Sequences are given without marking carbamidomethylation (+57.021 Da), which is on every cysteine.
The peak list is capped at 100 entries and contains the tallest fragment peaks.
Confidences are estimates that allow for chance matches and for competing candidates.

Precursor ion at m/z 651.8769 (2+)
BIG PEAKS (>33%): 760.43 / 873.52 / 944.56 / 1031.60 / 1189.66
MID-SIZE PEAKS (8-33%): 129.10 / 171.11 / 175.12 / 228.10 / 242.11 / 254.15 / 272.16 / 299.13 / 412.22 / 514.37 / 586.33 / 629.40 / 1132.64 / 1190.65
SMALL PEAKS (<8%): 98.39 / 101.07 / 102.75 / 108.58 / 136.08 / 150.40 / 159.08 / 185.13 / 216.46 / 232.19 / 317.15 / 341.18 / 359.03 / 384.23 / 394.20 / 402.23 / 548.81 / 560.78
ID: IGTSAIMDLLLR [0.70]; alternatively IGTSALMDLLLR [0.30]
Leucine and isoleucine cannot be told apart here.
Precursor neutral mass: 1301.739 Da
Fragment annotation, taking the likeliest candidate: 159.08 (internal-GT), 171.11 (b2), 175.12 (y1), 185.13 (internal-AI), 254.15 (b3-H2O), 272.16 (b3), 317.15 (internal-GTSA), 341.18 (b4-H2O), 412.22 (b5-H2O), 514.37 (y4), 586.33 (y11-H2O²⁺), 629.40 (y5), 760.43 (y6), 873.52 (y7), 944.56 (y8), 1031.60 (y9), 1132.64 (y10), 1189.66 (y11)

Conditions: Source species: Homo sapiens. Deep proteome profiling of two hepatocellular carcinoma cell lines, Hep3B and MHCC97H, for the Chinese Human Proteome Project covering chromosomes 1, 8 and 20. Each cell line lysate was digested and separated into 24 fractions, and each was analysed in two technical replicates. Fragmentation used: HCD.